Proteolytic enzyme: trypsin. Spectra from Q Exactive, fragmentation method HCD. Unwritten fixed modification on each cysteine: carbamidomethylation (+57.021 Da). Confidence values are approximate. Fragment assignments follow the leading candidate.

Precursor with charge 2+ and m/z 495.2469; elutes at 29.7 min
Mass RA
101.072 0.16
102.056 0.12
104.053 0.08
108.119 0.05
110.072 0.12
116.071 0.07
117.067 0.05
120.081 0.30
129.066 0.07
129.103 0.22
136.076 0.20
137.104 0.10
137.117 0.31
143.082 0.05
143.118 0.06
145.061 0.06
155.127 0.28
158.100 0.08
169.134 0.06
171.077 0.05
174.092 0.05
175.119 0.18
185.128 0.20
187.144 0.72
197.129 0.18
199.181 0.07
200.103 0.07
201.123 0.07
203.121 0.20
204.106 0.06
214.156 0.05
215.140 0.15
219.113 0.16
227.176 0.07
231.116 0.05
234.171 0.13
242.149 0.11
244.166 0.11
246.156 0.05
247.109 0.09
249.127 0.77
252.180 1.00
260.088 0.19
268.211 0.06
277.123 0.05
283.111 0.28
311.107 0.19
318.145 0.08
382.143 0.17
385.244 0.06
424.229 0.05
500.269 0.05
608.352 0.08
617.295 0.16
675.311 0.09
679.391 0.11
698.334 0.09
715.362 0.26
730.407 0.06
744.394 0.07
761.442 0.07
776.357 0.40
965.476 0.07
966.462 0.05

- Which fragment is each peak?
  - 155.127: y1
- 252.180: y2
- 424.229: y4
- 608.352: y6
- 679.391: y7
- 311.107: b2
- 382.143: b3
- 137.117: y1-18
- 234.171: y2-18
- 204.106: y4-17^2
- 247.109: b2-64
- 318.145: b3-64
- 283.111: a2
- 242.149: internal-ALG
- 104.053: imm. M
- 136.076: imm. Y

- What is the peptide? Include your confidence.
  M[+15.9949]YAALGDPK[+8.0142] - 99%

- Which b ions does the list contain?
  b2 and b3.

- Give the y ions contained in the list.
  y1, y2, y4, y6 and y7.

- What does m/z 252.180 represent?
  The peak at m/z 252.180 comes from y2, that is, the last 2 residues (PK), charge 1+.

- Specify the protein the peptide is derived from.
  DNA-dependent protein kinase catalytic subunit (PRKDC, P78527, Homo sapiens), residues 3613 to 3621.